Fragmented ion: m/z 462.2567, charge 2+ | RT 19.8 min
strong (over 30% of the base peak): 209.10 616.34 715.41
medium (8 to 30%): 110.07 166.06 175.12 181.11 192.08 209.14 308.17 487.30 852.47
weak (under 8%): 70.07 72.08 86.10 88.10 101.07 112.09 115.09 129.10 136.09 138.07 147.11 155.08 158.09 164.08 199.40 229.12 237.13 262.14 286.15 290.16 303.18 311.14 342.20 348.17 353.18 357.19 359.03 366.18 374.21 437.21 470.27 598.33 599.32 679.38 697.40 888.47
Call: AHVELAGAR
Probability correct: 70%
Other possibilities: AHVEIAGAR - 25%
Leucine and isoleucine cannot be told apart here.
Identified fragments for the leading candidate: 175.12 y1+; 303.18 y3+; 374.21 y4+; 487.30 y5+; 616.34 y6+; 715.41 y7+; 852.47 y8+; 209.10 b2+; 308.17 b3+; 437.21 b4+; 158.09 y1-NH3+; 286.15 y3-NH3+; 357.19 y4-NH3+; 470.27 y5-NH3+; 598.33 y6-H2O+; 599.32 y6-NH3+; 697.40 y7-H2O+; 290.16 b3-H2O+; 181.11 a2+; 209.14 internal HV-CO; 229.12 internal VE; 237.13 internal HV; 342.20 internal VEL; 348.17 internal HVE-H2O; 366.18 internal HVE; 72.08 V immonium; 86.10 L/I immonium; 110.07 H immonium; 112.09 R-NH3 immonium

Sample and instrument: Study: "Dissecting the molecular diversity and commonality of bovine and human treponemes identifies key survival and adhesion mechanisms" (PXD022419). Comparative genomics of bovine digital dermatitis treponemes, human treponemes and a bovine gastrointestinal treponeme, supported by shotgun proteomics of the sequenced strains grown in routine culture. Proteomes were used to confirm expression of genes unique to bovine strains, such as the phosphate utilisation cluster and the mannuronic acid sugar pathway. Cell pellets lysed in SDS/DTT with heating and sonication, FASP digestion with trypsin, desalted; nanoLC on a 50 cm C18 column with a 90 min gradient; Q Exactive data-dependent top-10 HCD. Experimental condition: organism: Treponema phagedenis; material: cell pellet. Digestion protease: trypsin. These spectra were measured on Q Exactive.